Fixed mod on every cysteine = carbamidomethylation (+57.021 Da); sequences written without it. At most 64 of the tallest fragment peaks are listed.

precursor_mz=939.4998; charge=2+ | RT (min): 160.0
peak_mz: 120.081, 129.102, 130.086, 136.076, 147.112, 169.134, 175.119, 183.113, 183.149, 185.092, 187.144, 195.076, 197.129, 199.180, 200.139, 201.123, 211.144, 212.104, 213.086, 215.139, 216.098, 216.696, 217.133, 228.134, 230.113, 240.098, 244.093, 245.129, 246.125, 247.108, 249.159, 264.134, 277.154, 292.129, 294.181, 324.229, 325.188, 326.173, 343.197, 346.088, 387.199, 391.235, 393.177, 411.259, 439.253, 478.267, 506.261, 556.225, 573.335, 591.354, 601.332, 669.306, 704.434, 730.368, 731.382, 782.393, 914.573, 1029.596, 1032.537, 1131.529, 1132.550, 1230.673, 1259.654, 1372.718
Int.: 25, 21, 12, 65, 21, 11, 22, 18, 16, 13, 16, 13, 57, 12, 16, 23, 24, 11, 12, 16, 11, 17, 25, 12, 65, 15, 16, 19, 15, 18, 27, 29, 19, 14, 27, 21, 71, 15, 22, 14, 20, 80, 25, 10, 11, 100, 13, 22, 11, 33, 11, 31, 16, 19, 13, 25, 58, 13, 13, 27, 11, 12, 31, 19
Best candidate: ITQYLN(deam)DDPLLLSPFK
Probability correct: 98%
Elemental formula: C88H136N18O27; Precursor error: +1.5 ppm; Explained intensity: 73%; Backbone bonds with an ion: 12 of 15; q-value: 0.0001; Protein match: Plasmid stability/partitioning protein (PMIP34, B1VJ75); Location: 157-172; Species: Proteus mirabilis; Residues whose order the peaks leave open: I1-T2, N6-D7, P9-L10
Interpreted peaks:
- y1, 147.112
- y2, 294.181
- y3, 391.235
- y4, 478.267
- y5, 591.354
- y6, 704.434
- y8, 914.573
- y9, 1029.596
- y11, 1259.654
- b2, 215.139
- b3, 343.197
- b4, 506.261
- y1-H2O, 129.102
- y1-NH3, 130.086
- y2-NH3, 277.154
- y5-H2O, 573.335
- b2-H2O, 197.129
- b3-H2O, 325.188
- b3-NH3, 326.173
- b5-H2O, 601.332
- a2, 187.144
- internal LS-H2O, 183.113
- internal PL-CO, 183.149
- internal SP, 185.092
- internal LS, 201.123
- internal PL, 211.144
- internal TQ-H2O, 212.104
- internal DP, 213.086
- internal PF-CO, 217.133
- internal TQ, 230.113
- internal PF, 245.129
- internal QY-CO, 264.134
- internal QY, 292.129
- internal PLL, 324.229
- internal N(deam)DD, 346.088
- internal TQY, 393.177
- internal LLSP, 411.259
- internal DPLL, 439.253
- immonium F, 120.081
- immonium Y, 136.076

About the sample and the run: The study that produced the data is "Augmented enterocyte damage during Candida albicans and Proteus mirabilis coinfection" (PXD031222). The study covers Candida albicans and Proteus mirabilis HI4320. The peptides come from proteins digested with trypsin. Mass spectrometer: Q Exactive HF.